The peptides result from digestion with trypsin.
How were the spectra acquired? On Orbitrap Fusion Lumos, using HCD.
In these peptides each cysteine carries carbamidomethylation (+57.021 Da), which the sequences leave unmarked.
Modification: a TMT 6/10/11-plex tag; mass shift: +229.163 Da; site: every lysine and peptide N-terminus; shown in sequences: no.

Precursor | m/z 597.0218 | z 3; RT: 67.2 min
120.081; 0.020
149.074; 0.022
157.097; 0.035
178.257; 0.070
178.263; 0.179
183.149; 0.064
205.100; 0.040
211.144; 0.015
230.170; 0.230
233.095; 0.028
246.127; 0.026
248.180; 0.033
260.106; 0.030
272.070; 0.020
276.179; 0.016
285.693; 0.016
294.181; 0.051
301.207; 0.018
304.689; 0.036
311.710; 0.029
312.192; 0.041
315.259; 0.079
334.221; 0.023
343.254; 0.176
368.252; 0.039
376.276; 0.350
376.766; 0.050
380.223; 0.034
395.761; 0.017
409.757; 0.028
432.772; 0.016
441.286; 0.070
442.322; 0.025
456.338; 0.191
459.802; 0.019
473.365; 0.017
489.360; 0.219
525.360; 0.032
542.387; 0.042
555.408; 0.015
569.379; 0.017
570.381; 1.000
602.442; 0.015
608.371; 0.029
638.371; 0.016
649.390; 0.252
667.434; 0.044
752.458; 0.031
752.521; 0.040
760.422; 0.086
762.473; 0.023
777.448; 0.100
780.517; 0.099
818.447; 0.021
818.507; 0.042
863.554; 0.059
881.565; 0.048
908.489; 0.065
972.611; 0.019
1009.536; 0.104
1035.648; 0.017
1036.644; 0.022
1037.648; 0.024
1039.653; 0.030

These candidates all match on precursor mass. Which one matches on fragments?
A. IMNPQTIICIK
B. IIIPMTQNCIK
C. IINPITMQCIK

Option: C; peptide: IINPITMQCIK. For the b and y ions, the match counts are 5 for A, 5 for B and 12 for C.

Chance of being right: 0.99
Identified fragments: int PI-CO at 183.149; int TM-CO at 205.100; int PI at 211.144; whole tag at 230.170; int TM at 233.095; int MQ at 260.106; int PIT-H2O at 294.181; int PIT at 312.192; a1+ at 315.259; b1+ at 343.254; y1+ at 376.276; b2+ at 456.338; y2+ at 489.360; a3+ at 542.387; b3+ at 570.381; y3+ at 649.390; b4+ at 667.434; a5+ at 752.521; y4-NH3+ at 760.422; y4+ at 777.448; b5+ at 780.517; b6-H2O+ at 863.554; b6+ at 881.565; y5+ at 908.489; y6+ at 1009.536